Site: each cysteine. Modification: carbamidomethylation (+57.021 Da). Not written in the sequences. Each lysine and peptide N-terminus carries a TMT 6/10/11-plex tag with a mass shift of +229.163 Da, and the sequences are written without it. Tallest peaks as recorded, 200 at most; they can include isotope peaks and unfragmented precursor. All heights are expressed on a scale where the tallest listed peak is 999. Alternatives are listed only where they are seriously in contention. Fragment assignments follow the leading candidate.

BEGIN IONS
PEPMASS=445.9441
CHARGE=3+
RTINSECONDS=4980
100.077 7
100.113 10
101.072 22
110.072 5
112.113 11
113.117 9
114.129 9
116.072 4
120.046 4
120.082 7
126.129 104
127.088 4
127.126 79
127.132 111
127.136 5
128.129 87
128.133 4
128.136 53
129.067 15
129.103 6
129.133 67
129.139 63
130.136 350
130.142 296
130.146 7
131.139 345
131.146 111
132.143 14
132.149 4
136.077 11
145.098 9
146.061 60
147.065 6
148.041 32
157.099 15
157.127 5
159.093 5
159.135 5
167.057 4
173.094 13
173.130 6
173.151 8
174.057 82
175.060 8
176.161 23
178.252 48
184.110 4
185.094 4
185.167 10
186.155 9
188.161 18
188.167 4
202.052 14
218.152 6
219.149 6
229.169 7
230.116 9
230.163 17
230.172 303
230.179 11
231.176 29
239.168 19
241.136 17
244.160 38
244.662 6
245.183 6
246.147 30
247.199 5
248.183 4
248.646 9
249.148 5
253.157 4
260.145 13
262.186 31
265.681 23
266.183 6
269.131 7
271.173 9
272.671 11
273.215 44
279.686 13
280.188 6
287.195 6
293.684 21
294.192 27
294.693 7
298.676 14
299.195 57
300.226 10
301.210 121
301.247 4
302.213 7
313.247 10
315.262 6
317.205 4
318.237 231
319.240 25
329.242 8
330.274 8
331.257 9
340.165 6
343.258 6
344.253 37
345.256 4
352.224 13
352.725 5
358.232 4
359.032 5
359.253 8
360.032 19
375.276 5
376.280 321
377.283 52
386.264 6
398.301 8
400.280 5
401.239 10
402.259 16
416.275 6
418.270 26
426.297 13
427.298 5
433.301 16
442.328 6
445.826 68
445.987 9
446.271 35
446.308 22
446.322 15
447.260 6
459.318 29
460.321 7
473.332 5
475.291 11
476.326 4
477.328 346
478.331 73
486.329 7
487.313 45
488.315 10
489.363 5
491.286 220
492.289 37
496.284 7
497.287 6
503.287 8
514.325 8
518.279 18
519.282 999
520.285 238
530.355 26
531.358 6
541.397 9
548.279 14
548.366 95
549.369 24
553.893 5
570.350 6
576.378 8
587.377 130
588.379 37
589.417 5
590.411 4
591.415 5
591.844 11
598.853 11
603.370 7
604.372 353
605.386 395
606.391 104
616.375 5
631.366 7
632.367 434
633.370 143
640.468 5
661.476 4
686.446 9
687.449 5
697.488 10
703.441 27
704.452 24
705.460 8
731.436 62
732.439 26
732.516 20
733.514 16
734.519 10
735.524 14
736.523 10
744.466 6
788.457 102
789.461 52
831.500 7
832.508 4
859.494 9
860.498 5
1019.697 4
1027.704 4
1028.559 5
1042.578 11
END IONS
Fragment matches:
* 376.280 = y1
* 477.328 = y2
* 239.168 = y2^2+
* 548.366 = y3
* 605.386 = y4
* 301.210 = b1
* 519.282 = b2
* 632.367 = b3
* 731.436 = b4
* 788.457 = b5
* 859.494 = b6
* 359.253 = y1-NH3
* 459.318 = y2-H2O
* 230.163 = y2-H2O^2+
* 530.355 = y3-H2O
* 265.681 = y3-H2O^2+
* 587.377 = y4-H2O
* 294.192 = y4-H2O^2+
* 686.446 = y5-H2O
* 273.215 = a1
* 491.286 = a2
* 604.372 = a3
* 703.441 = a4
* 831.500 = a6
* 101.072 = internal-GA-CO
* 129.067 = internal-GA
* 129.103 = internal-VG-CO
* 145.098 = internal-AT-CO
* 157.099 = internal-VG
* 173.094 = internal-AT
* 230.116 = internal-GAT
* 159.093 = immonium W
* 230.172 = intact tag
* 126.129 = reporter
* 127.126 = reporter
* 127.132 = reporter
* 127.136 = reporter
* 128.129 = reporter
* 128.133 = reporter
* 128.136 = reporter
* 129.133 = reporter
* 129.139 = reporter
* 130.136 = reporter
* 130.142 = reporter
* 130.146 = reporter
* 131.139 = reporter
* 131.146 = reporter
* 132.143 = reporter isotope
* 132.149 = reporter isotope
* 231.176 = intact tag isotope
* 266.183 = y3-H2O^2+ isotope
* 294.693 = y4-H2O^2+ isotope
* 302.213 = b1 isotope
* 377.283 = y1 isotope
* 460.321 = y2-H2O isotope
* 478.331 = y2 isotope
* 492.289 = a2 isotope
* 520.285 = b2 isotope
* 531.358 = y3-H2O isotope
* 549.369 = y3 isotope
* 588.379 = y4-H2O isotope
* 606.391 = y4 isotope
* 633.370 = b3 isotope
* 687.449 = y5-H2O isotope
* 732.439 = b4 isotope
* 789.461 = b5 isotope
* 832.508 = a6 isotope
* 860.498 = b6 isotope
Suggested sequence: AW[+31.9898]LVGATK
ID confidence: fairly high
PTMs: dioxidation on W2 | Elemental formula: C56[13C]8H104N12[15N]2O16 | Calculated monoisotopic mass: 1334.7964 Da | Backbone bonds with an ion: 7 of 7 | Organism: Desulfitobacterium hafniense | Observed mass: 1334.810 Da

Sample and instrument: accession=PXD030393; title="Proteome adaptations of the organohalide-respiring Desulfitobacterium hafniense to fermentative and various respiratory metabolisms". The sample originates from Desulfitobacterium hafniense DCB-2. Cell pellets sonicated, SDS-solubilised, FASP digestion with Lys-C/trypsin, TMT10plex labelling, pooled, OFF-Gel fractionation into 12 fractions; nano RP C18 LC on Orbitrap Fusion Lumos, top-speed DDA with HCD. Experimental condition: strain: DCB-2; material: cells; extract: OFF-Gel peptide fraction; fraction: 12. Digestion protease: trypsin. Run on Orbitrap Fusion Lumos, fragmented with HCD.